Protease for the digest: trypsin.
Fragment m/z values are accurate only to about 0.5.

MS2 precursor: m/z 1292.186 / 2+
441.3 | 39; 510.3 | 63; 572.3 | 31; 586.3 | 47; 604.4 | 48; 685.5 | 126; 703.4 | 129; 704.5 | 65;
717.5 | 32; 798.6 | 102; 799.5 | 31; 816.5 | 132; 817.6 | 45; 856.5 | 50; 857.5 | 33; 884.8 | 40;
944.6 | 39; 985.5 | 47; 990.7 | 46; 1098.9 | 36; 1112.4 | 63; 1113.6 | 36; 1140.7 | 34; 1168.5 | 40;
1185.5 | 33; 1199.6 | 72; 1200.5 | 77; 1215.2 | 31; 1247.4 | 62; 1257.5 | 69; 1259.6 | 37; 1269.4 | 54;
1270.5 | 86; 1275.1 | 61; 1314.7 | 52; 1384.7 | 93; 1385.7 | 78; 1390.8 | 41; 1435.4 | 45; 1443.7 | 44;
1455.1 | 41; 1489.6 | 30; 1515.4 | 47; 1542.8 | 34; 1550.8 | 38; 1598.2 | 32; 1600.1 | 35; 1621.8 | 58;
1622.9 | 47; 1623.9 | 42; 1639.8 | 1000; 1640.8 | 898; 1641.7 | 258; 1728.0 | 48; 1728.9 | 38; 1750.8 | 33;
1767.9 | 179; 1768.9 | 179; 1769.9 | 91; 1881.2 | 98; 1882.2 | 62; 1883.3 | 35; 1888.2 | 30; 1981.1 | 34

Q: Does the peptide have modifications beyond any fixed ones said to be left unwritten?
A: Yes, the following: carbamidomethylation on C16.

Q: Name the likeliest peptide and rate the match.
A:
* TFILEVLKPVEDTLEC[Carbamidomethyl]SVYLSK (firm, 99%)

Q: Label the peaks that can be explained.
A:
- y4, 510.3
- y7, 856.5
- y8, 985.5
- y10, 1199.6
- y11, 1314.7
- y12, 1443.7
- y13, 1542.8
- y14, 1639.8
- y15, 1767.9
- y16, 1881.2
- y17(2+), 990.7
- b5, 604.4
- b6, 703.4
- b7, 816.5
- b8, 944.6
- b10, 1140.7
- b12, 1384.7
- b15, 1728.0
- y14-H2O, 1621.8
- y15-NH3, 1750.8
- b5-H2O, 586.3
- b6-H2O, 685.5
- b7-H2O, 798.6
- b6 13C, 704.5
- b7 13C, 817.6
- y7 13C, 857.5
- b12 13C, 1385.7
- y14-H2O 13C, 1622.9
- y14 13C, 1640.8
- b15 13C, 1728.9
- y15 13C, 1768.9
- y16 13C, 1882.2

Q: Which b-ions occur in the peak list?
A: b5, b6, b7, b8, b10, b12 and b15.

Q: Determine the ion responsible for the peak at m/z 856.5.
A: m/z 856.5 corresponds to y7, i.e. the last 7 residues (CSVYLSK), charge 1+.

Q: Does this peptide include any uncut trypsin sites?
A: No missed cleavages.